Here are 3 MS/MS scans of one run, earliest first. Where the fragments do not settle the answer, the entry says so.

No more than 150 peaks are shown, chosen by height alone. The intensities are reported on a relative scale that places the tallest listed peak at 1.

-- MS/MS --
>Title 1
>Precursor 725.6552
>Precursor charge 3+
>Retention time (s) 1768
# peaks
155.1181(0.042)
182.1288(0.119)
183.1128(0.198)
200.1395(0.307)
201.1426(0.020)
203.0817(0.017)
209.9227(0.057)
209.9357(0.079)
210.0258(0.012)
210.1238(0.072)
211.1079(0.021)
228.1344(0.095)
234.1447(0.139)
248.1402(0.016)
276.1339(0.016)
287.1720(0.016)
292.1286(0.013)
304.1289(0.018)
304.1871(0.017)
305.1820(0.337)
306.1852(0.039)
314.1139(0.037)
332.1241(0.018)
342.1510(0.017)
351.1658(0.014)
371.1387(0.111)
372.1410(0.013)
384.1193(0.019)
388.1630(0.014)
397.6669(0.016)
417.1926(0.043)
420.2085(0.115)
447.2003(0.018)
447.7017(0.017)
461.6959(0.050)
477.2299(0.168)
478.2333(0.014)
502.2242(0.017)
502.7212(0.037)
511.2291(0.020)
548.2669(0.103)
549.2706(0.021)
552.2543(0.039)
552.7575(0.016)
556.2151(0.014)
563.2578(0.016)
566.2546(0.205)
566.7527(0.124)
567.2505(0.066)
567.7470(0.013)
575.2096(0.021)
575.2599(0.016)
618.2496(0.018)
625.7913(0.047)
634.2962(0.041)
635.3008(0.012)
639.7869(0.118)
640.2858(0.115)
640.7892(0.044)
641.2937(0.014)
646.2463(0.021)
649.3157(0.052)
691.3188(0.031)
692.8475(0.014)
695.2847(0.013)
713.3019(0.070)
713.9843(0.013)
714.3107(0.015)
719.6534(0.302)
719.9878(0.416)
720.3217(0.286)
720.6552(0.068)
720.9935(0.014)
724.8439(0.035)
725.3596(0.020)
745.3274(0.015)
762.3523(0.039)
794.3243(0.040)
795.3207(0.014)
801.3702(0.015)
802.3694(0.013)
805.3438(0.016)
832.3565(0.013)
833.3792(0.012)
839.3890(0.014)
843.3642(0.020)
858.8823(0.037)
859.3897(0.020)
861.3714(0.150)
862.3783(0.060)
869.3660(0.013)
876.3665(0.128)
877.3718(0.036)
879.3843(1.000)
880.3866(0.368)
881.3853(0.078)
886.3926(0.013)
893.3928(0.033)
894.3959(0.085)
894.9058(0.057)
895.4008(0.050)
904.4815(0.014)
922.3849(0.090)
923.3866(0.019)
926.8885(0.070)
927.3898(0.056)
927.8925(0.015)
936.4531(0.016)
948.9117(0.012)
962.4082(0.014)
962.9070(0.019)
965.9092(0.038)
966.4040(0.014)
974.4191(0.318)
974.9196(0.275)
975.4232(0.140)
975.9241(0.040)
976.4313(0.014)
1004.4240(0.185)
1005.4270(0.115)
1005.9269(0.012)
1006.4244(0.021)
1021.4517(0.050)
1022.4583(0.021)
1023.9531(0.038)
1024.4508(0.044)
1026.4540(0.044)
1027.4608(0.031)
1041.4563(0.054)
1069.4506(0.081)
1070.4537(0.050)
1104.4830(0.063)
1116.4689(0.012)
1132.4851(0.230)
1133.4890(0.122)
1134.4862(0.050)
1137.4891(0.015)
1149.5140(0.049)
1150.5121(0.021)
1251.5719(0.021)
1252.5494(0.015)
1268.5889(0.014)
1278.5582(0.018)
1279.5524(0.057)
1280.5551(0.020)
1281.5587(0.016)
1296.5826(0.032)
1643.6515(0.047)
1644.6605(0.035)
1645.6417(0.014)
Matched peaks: no ion series assigned
Call: unidentified

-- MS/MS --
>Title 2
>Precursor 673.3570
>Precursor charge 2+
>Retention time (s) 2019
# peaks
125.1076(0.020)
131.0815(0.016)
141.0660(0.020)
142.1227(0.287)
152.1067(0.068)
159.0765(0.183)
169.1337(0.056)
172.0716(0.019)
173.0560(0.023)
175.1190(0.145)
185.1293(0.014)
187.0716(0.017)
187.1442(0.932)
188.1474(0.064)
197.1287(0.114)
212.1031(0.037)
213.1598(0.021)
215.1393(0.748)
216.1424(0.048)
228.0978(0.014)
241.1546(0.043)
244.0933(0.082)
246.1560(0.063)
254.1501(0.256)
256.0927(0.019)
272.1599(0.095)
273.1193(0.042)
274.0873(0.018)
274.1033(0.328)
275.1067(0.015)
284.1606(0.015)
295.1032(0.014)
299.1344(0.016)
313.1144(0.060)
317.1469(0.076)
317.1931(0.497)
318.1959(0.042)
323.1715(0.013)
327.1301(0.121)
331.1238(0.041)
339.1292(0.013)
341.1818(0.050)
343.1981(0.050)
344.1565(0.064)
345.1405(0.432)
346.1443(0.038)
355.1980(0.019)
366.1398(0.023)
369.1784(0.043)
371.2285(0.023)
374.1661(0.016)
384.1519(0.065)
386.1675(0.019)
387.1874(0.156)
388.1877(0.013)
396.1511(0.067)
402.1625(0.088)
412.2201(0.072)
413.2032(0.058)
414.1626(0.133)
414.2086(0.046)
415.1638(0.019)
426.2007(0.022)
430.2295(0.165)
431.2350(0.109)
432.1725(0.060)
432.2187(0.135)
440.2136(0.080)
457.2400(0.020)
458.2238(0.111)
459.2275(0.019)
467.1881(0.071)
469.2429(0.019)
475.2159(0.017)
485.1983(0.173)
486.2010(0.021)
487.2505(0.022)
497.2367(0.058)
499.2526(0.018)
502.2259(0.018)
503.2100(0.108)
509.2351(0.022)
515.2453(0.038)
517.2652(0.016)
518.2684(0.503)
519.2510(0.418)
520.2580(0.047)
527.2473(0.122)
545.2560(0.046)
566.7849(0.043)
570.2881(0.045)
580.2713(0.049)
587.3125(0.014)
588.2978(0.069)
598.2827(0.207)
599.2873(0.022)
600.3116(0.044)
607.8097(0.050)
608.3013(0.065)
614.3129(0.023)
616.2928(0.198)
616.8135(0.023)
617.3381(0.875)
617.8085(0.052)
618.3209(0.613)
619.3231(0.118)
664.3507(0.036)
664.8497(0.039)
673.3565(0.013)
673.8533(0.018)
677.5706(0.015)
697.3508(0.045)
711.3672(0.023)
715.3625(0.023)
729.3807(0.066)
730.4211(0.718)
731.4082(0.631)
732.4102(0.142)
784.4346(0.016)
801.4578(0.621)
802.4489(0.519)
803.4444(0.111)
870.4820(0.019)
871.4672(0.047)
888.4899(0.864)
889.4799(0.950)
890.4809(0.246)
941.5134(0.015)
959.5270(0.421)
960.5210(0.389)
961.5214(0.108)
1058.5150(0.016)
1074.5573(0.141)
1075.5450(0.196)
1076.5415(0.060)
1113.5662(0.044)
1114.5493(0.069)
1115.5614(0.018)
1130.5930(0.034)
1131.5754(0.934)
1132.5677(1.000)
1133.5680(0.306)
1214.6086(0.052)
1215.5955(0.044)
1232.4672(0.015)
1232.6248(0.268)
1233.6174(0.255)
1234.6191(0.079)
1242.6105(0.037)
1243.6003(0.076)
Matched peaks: no ion series assigned
Call: no peptide assigned

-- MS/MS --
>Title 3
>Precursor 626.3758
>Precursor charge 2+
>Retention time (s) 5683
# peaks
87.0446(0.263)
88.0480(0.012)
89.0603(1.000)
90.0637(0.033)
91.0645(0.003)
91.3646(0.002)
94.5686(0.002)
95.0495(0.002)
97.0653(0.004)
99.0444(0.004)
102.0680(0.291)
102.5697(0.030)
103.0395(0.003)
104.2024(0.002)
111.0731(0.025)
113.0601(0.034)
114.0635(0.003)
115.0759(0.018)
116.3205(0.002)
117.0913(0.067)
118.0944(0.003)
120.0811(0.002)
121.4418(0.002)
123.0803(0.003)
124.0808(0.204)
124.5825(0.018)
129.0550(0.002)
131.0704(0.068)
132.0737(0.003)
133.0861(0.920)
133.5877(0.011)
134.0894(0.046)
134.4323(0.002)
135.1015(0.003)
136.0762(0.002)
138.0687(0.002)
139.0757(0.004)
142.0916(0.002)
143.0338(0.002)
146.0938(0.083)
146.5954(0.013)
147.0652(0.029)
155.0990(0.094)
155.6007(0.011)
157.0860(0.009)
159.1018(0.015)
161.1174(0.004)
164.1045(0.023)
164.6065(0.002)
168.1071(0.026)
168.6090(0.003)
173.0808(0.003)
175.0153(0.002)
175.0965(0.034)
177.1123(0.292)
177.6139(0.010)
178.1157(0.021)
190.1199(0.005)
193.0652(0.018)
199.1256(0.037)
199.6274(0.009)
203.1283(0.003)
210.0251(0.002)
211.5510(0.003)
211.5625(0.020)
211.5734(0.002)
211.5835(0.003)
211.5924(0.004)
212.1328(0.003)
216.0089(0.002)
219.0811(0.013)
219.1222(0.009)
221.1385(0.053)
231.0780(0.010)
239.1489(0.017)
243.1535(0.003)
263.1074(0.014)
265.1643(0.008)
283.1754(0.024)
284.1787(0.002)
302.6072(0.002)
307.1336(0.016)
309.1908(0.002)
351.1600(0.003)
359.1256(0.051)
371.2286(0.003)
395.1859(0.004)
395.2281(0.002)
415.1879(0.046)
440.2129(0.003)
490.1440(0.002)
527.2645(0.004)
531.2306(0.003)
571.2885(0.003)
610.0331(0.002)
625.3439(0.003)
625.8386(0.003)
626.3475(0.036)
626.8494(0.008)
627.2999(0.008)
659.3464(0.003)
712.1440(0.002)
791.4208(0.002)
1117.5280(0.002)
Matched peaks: no ion series assigned
Call: no confident match

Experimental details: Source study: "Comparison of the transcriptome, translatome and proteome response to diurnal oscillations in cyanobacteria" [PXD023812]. The biological source of the sample is Synechocystis sp. PCC 6803 substr. GT-I. Bead-beating lysis in 8 M urea/TEAB, DTT/CAA reduction-alkylation, Lys-C then trypsin digestion, C18 Sep-Pak cleanup; nanoLC on 50 cm C18 column, 90 min gradient, Q Exactive HF data-dependent Top 8 acquisition. Conditions of this sample: strain: PCC 6803 substrain GT-I; material: cells; medium: BG-11; setting: turbidostat photobioreactor, artificial day-night light regime, 7% CO2. Protease for the digest: trypsin. Spectra were recorded on Q Exactive HF using HCD fragmentation.